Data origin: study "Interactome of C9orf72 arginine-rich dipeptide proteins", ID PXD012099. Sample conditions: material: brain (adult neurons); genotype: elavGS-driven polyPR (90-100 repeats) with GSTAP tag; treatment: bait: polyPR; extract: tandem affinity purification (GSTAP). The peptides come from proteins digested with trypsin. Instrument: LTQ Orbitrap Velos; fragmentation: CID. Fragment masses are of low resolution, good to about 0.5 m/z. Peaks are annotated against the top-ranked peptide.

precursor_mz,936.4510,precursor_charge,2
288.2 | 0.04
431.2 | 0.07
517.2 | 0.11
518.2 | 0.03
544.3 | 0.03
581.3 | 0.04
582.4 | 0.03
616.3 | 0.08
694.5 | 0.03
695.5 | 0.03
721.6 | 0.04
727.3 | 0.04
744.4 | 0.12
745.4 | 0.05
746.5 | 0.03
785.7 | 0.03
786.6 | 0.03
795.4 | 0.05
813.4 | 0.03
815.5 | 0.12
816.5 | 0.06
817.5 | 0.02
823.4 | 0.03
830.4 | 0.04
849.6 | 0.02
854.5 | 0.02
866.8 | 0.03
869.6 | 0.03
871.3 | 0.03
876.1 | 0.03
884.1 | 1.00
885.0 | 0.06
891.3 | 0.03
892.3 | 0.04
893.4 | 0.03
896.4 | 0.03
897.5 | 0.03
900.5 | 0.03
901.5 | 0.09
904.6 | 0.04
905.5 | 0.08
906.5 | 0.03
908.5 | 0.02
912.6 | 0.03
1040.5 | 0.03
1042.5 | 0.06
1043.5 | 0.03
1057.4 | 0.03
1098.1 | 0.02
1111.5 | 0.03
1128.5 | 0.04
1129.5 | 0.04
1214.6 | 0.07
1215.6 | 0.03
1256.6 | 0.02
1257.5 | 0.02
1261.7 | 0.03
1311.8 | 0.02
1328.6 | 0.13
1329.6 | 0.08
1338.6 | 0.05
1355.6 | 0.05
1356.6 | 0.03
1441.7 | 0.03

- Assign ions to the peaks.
  288.2  y2
517.2  y4
616.3  y5
744.4  y6
815.5  y7
1042.5  y9
1214.6  y10
1328.6  y11
1441.7  y12
431.2  b3
544.3  b4
830.4  b6
1057.4  b8
1128.5  b9
1256.6  b10
1355.6  b11
727.3  y6-17
813.4  b6-17
1040.5  b8-17
1111.5  b9-17
1338.6  b11-17
518.2  y4+i
745.4  y6+i
816.5  y7+i
1043.5  y9+i
1215.6  y10+i
1257.5  b10+i
1329.6  y11+i
1356.6  b11+i

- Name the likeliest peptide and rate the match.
  - DWEIND(cam)LNAQVNDLR (90%)

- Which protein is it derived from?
  Troponin I (wupA, P36188), residues 182 to 196.